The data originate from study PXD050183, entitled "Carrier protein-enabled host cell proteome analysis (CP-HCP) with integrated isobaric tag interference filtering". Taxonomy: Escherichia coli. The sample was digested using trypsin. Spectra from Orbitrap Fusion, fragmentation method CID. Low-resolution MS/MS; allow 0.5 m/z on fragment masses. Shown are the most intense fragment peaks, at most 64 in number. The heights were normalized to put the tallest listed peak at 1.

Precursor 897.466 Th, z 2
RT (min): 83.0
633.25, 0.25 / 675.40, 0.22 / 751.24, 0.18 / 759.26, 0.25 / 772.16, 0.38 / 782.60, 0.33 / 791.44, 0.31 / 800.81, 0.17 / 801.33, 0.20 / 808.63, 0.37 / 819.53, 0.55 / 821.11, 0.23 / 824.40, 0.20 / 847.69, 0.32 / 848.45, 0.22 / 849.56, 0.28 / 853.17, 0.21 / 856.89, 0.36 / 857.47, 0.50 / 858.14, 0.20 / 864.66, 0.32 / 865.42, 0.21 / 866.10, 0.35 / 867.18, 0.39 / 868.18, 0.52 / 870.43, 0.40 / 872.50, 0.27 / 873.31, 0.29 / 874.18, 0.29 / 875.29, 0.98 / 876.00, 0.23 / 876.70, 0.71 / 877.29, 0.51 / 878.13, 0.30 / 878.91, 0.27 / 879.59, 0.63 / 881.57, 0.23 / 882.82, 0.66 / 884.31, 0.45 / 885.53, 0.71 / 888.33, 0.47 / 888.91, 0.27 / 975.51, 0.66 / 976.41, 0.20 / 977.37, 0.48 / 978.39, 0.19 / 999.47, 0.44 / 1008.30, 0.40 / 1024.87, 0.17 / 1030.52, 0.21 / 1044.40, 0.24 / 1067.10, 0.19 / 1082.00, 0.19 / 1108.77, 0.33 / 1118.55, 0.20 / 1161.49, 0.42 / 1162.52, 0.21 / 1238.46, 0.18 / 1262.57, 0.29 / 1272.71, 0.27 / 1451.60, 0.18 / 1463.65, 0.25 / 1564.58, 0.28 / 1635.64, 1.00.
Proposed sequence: (tmt)-TNSTWPTTWFAPR
Reliability: near certain
Molecular formula: C81[13C]4H121N20[15N]O22 | Calculated mass: 1792.9100 Da | Intensity explained: 20% | Neutral mass: 1792.917 Da
Identified fragments:
633.25	b(4)
675.40	y(11)²⁺
801.33	b(5)-H2O
819.53	b(5)
888.33	p-H2O²⁺
975.51	y(8)
976.41	y(8) 13C
999.47	b(7)-H2O
1118.55	b(8)
1161.49	y(9)
1162.52	y(9) 13C
1262.57	y(10)
1451.60	b(10)
1463.65	y(12)